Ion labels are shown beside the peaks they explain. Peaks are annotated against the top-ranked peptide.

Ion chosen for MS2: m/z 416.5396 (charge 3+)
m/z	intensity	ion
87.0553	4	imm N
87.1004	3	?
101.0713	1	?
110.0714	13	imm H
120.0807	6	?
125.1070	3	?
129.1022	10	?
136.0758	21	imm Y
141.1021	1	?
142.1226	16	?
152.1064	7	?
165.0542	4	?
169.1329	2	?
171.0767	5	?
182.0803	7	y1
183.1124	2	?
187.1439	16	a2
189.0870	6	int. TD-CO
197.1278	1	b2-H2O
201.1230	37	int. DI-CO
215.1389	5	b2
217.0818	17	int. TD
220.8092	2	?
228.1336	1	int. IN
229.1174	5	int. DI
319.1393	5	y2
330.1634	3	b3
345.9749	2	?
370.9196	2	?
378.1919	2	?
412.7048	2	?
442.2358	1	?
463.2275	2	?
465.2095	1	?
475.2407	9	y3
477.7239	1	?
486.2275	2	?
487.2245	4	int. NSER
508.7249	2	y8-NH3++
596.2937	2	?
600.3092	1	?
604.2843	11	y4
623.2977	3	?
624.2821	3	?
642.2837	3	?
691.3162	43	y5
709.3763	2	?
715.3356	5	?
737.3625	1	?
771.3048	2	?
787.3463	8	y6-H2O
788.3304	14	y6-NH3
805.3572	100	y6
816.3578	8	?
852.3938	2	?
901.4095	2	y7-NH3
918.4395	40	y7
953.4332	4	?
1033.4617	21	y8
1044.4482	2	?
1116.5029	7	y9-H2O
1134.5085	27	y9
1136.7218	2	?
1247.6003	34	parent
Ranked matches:
  LTDINSERHY | firm
Modified residues: none
Chemical formula: C53H82N16O19
Theoretical neutral mass: 1246.5942 Da
Precursor mass error: +2.2 ppm
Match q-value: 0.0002
Protein match: Myotubularin-related protein 5 (SBF1, O95248)
Position in protein: 70-79
Protein's organism: Homo sapiens
Neutral mass: 1246.597 Da
Stretches of unproven order: none

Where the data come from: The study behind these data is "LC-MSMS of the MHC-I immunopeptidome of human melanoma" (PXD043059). The sample under study is from Homo sapiens. Experimental condition: extract: MHC class I immunoprecipitated peptides. Peptides analyzed as is, no protease digest. Spectrometer: orbitrap.